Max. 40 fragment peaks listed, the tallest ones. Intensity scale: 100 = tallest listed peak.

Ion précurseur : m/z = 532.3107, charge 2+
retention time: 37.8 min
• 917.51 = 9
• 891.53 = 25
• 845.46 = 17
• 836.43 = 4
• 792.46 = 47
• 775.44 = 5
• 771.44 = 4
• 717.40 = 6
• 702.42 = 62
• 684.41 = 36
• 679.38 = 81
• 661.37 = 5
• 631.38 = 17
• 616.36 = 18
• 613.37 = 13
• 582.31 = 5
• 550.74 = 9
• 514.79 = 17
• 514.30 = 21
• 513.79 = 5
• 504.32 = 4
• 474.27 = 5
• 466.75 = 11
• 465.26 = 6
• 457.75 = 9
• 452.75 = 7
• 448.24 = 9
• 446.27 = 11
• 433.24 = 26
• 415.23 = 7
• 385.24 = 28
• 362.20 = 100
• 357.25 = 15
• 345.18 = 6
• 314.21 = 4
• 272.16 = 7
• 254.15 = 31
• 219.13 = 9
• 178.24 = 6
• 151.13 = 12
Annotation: y3 +SQK 362.20, y4 +A 433.24, y6 +FV 679.38, y7 +I 792.46, y8 +V 891.53, y8^2 446.27, b3 +ATV 272.16, b4 +I 385.24, b6 +FV 631.38, b7 +A 702.42, b9 +SQ 917.51, y3-NH3 345.18, y4-H2O 415.23, y6-H2O 661.37, y7-NH3 775.44, b3-H2O 254.15, b5-H2O 514.30, b6-H2O 613.37, b7-H2O 684.41, b8-H2O 771.44, a4 357.25, internal TVI 314.21
Top candidate: ATVIFVASQK
Confidence: 99%
Other contenders: none close
Modified residues: none; Elemental formula: C49H82N12O14; Calculated mass: 1062.6073 Da; Precursor mass error: -0.5 ppm; Share of listed intensity explained: 78%; Backbone bonds with an ion: 6 of 9; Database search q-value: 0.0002; Source protein: Integrator complex subunit 7 (INTS7, Q9NVH2); Position in protein: 494-503; Measured neutral mass: 1062.607 Da

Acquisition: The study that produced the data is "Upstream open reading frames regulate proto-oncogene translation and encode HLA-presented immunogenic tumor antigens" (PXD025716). The sample was sourced from Homo sapiens. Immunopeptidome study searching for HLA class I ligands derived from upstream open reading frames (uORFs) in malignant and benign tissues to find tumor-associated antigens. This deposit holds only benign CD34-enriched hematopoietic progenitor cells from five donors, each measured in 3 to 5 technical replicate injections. Sample conditions: material: CD34-enriched hematopoietic progenitor cells from mobilized blood; clinical group: benign (no hematological malignancy); extract: HLA class I peptides (W6/32 immunoaffinity); method: nano-LC-MS/MS, Orbitrap Fusion Lumos, CID, positive. Enzyme: none (no digestion step). Precursors were fragmented using CID.